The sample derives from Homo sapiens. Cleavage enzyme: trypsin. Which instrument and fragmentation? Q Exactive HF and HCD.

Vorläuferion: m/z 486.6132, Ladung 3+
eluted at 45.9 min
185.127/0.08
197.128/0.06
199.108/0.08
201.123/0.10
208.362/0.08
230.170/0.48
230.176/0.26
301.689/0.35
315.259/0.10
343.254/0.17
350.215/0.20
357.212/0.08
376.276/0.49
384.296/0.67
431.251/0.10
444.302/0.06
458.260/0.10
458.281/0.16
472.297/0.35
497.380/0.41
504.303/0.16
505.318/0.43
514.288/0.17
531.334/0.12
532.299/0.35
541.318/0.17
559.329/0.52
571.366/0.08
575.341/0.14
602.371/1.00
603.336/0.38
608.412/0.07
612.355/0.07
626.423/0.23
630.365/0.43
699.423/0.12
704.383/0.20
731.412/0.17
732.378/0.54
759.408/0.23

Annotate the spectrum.
y1 +K[TMT6plex] 376.276; y2 +E 505.318; y3 +P 602.371; y3++ 301.689; y4 +P 699.423; y4++ 350.215; b1 +[TMT6plex]-L 343.254; b2 +E 472.297; b3 +S 559.329; b4 +A 630.365; b5 +E 759.408; b3-H2O 541.318; b4-H2O 612.355; a1 315.259; a2 444.302; a3 531.334; a5 731.412; whole tag 230.170

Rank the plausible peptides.
[TMT6plex]-LESAEPPEK[TMT6plex]
Match confidence: 0.99

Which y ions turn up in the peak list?
y1, y2, y3 and y4.